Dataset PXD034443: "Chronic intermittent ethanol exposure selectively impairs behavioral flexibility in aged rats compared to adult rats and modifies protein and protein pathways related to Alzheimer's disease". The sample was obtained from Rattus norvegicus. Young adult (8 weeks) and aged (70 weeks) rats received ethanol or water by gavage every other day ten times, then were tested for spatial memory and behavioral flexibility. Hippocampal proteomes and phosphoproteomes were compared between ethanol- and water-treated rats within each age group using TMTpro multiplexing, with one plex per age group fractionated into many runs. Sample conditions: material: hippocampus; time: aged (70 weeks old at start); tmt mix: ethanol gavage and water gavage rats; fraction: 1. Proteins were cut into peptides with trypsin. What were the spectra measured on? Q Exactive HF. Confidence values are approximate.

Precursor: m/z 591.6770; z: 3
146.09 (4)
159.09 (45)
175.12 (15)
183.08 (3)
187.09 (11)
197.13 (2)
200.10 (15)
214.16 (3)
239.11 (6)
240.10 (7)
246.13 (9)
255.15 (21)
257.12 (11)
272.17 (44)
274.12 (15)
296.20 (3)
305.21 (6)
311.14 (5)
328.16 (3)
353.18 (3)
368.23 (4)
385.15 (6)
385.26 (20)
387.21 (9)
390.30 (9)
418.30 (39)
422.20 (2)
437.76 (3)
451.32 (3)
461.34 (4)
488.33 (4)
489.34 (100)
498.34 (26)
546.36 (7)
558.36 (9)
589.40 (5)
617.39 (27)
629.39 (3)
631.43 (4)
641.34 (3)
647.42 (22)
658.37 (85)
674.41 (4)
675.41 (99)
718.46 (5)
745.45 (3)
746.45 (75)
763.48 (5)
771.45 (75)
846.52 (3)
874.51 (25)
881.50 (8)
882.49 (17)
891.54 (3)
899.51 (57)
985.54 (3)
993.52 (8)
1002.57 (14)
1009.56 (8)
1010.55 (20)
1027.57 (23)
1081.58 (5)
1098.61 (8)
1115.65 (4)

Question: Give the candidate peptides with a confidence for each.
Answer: {"(tmtpro)-LAWAQQLC(cam)LLPR": 0.99}

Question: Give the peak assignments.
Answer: imm. W (159.09); y1 (175.12); internal-AQ (200.10); internal-LC(cam)-CO (246.13); y2-NH3 (255.15); internal-QQ (257.12); y2 (272.17); internal-LC(cam) (274.12); cleaved tag (305.21); internal-AQQ (328.16); y3-NH3 (368.23); y3 (385.26); internal-LC(cam)L (387.21); a1 (390.30); b1 (418.30); a2 (461.34); b2 (489.34); y4 (498.34); y5-NH3 (641.34); a3 (647.42); y5 (658.37); b3 (675.41); a4 (718.46); b4 (746.45); y6 (771.45); a5 (846.52); b5 (874.51); y7-NH3 (882.49); y7 (899.51); b6-NH3 (985.54); b6 (1002.57); y8-NH3 (1010.55); y8 (1027.57); y9-NH3 (1081.58); y9 (1098.61); b7 (1115.65)

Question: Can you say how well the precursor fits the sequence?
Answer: The calculated value is m/z 591.6770, and the resulting error is 0.0 ppm.